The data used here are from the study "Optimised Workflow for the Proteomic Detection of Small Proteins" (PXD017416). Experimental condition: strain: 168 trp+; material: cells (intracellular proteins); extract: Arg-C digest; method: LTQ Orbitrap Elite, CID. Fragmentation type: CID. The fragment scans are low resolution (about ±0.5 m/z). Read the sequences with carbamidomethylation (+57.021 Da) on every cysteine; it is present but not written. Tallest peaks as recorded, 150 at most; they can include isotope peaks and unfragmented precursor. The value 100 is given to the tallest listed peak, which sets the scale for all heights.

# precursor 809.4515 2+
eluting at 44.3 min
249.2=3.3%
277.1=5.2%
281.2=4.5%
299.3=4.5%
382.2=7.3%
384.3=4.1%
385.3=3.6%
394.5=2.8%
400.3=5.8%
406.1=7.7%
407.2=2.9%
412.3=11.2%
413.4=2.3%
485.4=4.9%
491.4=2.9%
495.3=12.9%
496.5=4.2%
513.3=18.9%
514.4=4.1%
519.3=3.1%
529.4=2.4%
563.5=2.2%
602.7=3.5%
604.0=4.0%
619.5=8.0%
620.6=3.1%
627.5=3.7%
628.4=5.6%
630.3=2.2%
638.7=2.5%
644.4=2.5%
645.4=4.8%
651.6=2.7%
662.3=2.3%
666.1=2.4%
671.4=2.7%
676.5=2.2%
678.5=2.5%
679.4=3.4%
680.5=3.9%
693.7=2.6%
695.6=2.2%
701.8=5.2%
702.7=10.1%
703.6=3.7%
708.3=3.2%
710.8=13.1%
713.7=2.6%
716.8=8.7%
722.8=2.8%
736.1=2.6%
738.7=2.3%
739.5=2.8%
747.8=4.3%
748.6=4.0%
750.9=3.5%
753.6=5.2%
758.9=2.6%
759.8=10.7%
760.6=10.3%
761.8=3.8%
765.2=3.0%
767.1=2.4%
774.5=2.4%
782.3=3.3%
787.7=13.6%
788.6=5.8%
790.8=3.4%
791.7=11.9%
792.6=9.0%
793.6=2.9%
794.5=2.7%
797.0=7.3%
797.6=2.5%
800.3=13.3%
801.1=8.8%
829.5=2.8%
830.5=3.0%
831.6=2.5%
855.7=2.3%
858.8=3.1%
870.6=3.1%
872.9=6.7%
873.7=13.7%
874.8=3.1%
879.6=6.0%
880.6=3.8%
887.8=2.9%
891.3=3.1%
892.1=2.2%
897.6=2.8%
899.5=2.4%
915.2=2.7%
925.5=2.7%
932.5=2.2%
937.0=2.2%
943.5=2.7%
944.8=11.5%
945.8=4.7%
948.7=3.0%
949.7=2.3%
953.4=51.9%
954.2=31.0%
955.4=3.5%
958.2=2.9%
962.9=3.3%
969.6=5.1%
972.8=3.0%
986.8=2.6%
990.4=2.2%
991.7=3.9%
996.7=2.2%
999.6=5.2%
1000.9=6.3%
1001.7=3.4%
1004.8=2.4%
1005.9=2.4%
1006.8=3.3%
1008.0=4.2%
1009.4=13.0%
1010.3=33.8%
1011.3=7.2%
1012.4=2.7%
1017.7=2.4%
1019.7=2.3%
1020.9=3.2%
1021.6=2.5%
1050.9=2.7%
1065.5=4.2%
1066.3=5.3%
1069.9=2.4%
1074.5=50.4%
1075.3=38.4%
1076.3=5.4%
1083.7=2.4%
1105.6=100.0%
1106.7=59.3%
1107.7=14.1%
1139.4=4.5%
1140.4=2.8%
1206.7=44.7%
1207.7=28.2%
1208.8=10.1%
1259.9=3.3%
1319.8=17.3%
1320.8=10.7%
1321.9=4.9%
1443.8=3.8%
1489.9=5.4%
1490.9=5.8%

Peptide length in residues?
Length: 14 residues.

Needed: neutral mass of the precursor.
1616.888 Da; that is (m/z − 1.00728) times 2.

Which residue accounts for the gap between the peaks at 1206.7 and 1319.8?
The match is leucine or isoleucine (L/I): gap 113.1, residue mass 113.1.

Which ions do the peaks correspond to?
y5 (619.5), y9 (1105.6), y10 (1206.7), y11 (1319.8), y13 (1489.9), b3 (299.3), b4 (412.3), b5 (513.3), b7 (739.5), b9 (999.6), b13 (1443.8), b3-H2O (281.2), b5-H2O (495.3), a5 (485.4), prec-H2O++ (800.3), b4 isotope (413.4), b5 isotope (514.4), y5 isotope (620.6), y9 isotope (1106.7), y10 isotope (1207.7), y11 isotope (1320.8), y13 isotope (1490.9)

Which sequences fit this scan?
KGIITPEMEFIAIR - 99%